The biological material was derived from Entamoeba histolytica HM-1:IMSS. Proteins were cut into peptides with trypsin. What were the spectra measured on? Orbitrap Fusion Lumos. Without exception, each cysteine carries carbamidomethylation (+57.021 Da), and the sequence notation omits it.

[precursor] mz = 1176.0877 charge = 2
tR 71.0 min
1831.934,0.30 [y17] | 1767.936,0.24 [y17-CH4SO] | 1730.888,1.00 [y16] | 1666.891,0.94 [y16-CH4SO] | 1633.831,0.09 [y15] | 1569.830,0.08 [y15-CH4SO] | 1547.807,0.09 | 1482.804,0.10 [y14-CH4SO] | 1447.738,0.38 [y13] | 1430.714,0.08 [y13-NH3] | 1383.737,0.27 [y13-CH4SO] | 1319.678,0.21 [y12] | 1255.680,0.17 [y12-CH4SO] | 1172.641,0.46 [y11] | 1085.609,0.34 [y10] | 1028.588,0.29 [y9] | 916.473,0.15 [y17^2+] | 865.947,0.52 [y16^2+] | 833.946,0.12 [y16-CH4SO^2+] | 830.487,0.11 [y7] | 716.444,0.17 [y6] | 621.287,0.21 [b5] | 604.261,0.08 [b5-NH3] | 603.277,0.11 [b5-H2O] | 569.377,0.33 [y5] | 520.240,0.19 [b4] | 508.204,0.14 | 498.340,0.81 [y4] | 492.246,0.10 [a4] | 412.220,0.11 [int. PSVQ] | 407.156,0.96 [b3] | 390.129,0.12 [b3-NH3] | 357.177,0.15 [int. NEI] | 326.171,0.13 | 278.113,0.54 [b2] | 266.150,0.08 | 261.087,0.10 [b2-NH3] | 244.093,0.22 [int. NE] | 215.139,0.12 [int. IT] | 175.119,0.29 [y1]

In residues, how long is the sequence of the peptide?
21 residues in total.

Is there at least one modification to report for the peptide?
Yes, oxidation on M10.

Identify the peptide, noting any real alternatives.
- YNEITPSVQM[Oxidation]SGPTNFAPLIR (confidence 99%)

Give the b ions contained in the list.
b2, b3, b4 and b5.